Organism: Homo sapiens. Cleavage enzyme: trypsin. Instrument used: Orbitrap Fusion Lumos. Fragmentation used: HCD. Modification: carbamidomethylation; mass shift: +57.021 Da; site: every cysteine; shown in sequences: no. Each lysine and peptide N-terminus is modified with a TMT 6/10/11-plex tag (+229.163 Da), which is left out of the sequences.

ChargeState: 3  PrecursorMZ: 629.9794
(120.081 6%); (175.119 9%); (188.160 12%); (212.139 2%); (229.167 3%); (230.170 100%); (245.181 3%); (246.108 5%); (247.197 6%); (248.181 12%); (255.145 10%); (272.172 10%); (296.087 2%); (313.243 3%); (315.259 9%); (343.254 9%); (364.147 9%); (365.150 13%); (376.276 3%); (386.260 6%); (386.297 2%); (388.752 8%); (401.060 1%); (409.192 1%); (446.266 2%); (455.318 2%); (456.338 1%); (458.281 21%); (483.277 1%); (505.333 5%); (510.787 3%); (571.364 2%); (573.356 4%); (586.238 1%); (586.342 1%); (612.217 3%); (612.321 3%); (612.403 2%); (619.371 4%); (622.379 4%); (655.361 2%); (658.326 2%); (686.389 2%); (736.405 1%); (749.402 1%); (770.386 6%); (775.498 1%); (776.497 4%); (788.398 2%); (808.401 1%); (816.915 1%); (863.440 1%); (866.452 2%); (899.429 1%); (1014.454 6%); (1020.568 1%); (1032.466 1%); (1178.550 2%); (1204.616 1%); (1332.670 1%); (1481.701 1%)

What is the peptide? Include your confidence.
1. LDQS[Phospho]DEDFKPR, probability 0.99

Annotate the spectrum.
immonium F 120.081 | y1 175.119 | whole tag 230.170 | y2-NH3 255.145 | y2 272.172 | a1 315.259 | b1 343.254 | y4 2+ 388.752 | y5 2+ 446.266 | b2 458.281 | y6 2+ 510.787 | b3 586.342 | y3-NH3 612.403 | b4-H3PO4 655.361 | EDFK internal 749.402 | b5-H3PO4 770.386 | y4 776.497 | b6-H3PO4 899.429 | b7-H3PO4 1014.454 | y6 1020.568 | y8-H3PO4 1204.616 | y9-H3PO4 1332.670